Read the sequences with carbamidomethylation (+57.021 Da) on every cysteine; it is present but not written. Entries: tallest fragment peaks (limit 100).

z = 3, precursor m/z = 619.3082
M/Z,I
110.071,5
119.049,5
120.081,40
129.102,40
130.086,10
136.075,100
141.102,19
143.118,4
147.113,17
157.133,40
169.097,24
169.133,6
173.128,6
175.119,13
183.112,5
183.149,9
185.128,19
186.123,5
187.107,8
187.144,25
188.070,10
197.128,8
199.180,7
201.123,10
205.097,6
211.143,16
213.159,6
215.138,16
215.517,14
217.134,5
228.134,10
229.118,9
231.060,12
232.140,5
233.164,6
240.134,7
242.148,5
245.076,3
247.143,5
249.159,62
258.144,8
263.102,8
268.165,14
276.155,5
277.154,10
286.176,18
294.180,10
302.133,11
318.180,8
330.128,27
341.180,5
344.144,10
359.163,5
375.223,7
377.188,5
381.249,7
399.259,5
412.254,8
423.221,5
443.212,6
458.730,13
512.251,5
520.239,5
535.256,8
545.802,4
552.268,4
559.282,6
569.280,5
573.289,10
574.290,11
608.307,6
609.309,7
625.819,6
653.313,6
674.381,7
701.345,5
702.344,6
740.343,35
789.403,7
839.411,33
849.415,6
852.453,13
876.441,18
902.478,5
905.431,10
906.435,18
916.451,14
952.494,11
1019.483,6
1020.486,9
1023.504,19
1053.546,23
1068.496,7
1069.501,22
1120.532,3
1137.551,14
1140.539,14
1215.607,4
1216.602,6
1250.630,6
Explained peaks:
147.113,y1 +K
276.155,y2 +E
375.223,y3 +V
674.381,y6 +NGK
789.403,y7 +D
876.441,y8 +S
1023.504,y9 +F
512.251,y9^2
1137.551,y10 +N
569.280,y10^2
1250.630,y11 +L
625.819,y11^2
277.154,b2 +YI
129.102,y1-H2O
130.086,y1-NH3
258.144,y2-H2O
1120.532,y10-NH3
701.345,b6-H2O
249.159,a2
330.128,int. DDV
344.144,int. IDD
443.212,int. IDDV
120.081,immonium F
136.075,immonium Y
First choice: YIDDVLNFSDNGKVEK [99%]
Calculated mass: 1854.9000 Da | Matched intensity: 36% | Bond coverage: 10 of 15 | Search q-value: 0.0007 | Observed mass: 1854.903 Da

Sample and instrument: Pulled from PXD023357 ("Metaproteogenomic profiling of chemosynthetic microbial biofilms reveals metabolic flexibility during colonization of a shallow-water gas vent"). Experimental condition: organism: microbial mat metagenome (Epsilon- and Gammaproteobacteria); material: filamentous microbial biofilm; setting: shallow-water marine gas vent, about 3 m depth; extract: total protein, Laemmli buffer and urea, in-gel trypsin digest; method: label-free nanoLC-MS/MS, C18, Q Exactive HF, data-dependent acquisition. Protease used: trypsin.